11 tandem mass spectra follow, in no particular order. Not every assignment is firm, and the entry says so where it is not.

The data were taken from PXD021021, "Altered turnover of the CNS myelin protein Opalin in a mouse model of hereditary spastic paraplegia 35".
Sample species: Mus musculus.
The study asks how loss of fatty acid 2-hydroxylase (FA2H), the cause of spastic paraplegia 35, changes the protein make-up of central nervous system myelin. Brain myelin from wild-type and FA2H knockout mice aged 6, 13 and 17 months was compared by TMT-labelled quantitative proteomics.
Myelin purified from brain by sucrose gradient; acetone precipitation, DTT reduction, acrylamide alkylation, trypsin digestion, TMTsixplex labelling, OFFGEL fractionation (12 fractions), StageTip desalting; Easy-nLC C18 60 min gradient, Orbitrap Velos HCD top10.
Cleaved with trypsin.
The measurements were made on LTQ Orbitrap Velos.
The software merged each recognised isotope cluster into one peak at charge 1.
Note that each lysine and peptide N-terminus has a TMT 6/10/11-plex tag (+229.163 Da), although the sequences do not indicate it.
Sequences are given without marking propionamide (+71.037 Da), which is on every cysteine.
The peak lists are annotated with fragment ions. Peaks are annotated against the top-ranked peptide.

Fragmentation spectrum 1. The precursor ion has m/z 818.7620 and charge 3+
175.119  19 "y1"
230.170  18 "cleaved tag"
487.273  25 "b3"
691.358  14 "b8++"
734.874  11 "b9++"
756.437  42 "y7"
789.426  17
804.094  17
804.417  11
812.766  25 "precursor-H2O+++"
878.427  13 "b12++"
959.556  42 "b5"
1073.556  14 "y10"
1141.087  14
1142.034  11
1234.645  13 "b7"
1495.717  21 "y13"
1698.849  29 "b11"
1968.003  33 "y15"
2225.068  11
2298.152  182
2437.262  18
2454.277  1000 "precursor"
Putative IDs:
1. AADKDTCFSTEGPNLVTR	90%
Modified residues: only the fixed ones | Species: Mus musculus

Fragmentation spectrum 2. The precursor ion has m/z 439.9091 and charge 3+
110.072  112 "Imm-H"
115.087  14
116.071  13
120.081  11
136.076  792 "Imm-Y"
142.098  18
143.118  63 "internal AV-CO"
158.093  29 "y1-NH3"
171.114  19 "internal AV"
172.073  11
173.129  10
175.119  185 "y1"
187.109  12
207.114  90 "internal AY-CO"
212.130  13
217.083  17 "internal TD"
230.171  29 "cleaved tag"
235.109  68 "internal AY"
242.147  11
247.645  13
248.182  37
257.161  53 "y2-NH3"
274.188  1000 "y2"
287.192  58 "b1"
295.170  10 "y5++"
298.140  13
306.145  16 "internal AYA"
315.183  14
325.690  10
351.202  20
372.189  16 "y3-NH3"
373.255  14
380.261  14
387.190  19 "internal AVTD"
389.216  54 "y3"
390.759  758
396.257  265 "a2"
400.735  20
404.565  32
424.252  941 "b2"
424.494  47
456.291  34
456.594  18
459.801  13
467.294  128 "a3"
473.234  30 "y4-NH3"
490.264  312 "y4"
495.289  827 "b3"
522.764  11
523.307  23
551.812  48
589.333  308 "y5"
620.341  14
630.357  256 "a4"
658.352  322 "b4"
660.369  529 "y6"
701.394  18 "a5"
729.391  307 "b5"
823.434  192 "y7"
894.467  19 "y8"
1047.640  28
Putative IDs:
1. GHAYAVTDVR	99%
Modified residues: only the fixed ones | Species: Mus musculus

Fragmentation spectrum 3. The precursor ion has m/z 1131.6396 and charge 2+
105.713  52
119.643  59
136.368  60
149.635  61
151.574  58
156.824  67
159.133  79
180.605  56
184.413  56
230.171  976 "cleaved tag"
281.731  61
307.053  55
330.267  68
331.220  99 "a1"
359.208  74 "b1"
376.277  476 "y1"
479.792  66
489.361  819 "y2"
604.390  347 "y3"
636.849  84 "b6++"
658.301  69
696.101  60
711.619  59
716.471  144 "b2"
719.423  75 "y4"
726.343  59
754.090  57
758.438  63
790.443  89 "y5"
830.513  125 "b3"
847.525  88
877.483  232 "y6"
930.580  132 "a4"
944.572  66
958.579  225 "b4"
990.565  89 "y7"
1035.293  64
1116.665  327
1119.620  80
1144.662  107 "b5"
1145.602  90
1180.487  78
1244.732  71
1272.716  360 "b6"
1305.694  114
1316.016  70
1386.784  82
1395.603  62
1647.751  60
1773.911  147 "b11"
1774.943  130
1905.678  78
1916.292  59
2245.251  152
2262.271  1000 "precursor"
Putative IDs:
1. EKNQWQLSADDLK	99%
Modified residues: only the fixed ones | Species: Mus musculus

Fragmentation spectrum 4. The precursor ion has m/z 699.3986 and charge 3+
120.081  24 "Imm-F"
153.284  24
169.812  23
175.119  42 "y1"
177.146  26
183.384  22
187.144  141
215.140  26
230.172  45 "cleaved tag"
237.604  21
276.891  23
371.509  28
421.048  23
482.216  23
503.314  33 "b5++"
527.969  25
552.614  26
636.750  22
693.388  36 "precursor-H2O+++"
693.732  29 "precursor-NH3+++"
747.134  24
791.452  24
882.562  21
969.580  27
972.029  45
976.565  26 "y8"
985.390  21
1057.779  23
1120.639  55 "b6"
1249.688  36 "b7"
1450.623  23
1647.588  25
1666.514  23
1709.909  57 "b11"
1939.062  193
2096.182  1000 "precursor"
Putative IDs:
1. SKTMVDELFAEIVR	90%
Modified residues: only the fixed ones | Species: Mus musculus

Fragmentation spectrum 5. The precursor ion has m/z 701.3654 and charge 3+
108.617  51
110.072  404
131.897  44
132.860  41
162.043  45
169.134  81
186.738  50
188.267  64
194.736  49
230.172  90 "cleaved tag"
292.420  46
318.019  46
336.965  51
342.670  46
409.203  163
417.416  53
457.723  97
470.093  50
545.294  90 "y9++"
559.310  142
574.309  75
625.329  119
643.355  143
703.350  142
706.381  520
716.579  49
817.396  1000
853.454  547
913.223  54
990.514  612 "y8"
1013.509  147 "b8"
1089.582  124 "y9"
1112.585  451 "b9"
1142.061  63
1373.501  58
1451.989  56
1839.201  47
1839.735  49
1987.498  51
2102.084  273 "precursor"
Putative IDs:
1. DDGGTQPLVLPM(+15.99)PTLM(+15.99)R	60%

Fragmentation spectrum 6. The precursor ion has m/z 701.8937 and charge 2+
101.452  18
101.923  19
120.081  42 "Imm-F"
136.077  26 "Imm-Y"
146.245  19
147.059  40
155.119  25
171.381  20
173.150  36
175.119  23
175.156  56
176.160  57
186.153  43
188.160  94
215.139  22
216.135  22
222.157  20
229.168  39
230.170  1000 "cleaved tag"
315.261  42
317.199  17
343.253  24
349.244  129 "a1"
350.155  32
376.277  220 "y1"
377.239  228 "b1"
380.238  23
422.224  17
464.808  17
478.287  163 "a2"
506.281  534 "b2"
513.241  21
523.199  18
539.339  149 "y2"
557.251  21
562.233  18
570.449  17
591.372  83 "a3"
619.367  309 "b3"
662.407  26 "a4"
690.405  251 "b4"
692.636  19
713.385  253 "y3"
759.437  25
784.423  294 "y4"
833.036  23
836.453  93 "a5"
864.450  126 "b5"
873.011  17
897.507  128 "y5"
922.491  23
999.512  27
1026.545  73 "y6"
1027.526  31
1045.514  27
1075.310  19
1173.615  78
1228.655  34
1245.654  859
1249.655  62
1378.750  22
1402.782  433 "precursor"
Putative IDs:
1. FEIACYK	99%
Modified residues: only the fixed ones | Species: Mus musculus

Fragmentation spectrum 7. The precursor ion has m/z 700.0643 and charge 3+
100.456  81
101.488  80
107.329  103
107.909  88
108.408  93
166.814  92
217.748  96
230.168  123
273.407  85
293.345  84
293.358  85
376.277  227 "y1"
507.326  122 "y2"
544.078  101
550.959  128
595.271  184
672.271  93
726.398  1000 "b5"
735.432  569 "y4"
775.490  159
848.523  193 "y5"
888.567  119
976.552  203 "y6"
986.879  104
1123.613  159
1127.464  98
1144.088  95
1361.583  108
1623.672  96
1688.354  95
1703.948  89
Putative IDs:
1. IGDPNPWLQIDLMK	90%
Modified residues: only the fixed ones | Species: Mus musculus

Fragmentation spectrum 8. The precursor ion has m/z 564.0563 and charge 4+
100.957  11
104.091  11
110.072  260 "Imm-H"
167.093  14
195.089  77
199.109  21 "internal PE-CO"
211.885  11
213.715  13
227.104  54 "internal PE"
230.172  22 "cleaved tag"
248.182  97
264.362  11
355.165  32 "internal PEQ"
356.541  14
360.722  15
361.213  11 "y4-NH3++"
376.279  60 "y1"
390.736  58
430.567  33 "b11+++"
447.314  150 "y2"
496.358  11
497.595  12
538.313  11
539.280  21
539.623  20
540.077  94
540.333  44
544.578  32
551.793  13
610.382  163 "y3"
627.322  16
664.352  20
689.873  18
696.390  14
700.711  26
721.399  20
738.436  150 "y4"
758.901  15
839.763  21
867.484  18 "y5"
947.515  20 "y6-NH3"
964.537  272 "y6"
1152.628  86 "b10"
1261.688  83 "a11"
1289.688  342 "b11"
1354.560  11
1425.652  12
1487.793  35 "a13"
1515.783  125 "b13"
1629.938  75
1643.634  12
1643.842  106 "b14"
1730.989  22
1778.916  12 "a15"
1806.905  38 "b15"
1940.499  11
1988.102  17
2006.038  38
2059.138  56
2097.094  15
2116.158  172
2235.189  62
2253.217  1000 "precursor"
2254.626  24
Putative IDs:
1. HGAGAEISTVHPEQYAK	90%
Modified residues: only the fixed ones | Species: Mus musculus

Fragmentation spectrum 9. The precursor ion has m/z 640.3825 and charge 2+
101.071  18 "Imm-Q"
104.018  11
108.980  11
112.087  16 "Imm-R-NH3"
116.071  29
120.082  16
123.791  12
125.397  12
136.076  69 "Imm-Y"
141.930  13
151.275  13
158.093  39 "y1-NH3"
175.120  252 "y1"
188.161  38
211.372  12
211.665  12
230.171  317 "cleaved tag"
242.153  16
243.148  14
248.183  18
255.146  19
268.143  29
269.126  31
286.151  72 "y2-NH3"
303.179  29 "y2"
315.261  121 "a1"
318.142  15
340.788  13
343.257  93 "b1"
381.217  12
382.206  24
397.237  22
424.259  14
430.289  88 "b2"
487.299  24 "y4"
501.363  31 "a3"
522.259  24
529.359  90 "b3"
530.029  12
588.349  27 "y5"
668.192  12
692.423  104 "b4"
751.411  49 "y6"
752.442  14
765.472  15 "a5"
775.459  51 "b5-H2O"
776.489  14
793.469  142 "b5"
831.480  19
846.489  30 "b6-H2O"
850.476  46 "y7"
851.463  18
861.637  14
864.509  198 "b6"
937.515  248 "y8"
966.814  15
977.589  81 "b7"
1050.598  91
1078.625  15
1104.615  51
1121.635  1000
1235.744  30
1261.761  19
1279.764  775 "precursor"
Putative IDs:
1. LSVYTALQR	99%
Modified residues: only the fixed ones | Species: Mus musculus

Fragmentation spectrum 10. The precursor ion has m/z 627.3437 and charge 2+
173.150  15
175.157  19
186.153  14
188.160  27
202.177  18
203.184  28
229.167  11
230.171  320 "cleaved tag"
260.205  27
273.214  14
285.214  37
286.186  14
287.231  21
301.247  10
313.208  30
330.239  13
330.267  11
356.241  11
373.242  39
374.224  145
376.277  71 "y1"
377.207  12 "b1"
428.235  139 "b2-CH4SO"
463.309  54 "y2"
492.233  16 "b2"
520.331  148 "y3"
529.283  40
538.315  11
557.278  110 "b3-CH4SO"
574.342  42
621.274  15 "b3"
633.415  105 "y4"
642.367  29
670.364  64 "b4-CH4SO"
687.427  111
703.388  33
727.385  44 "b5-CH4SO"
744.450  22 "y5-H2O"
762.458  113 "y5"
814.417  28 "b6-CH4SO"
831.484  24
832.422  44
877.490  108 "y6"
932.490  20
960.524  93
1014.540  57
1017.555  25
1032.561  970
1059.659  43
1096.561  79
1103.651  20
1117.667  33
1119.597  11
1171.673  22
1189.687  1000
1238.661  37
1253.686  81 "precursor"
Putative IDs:
1. M(+15.99)DELGSK	90%
Modified residues: oxidation on M1 | Species: Mus musculus

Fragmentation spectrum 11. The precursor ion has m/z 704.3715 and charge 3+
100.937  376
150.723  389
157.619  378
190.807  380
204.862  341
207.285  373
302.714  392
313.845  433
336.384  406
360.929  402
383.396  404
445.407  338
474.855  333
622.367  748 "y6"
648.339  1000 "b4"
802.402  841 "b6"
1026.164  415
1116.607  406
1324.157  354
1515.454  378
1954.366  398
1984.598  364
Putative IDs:
1. STTEPGPPGYSVSPPVPGR	60%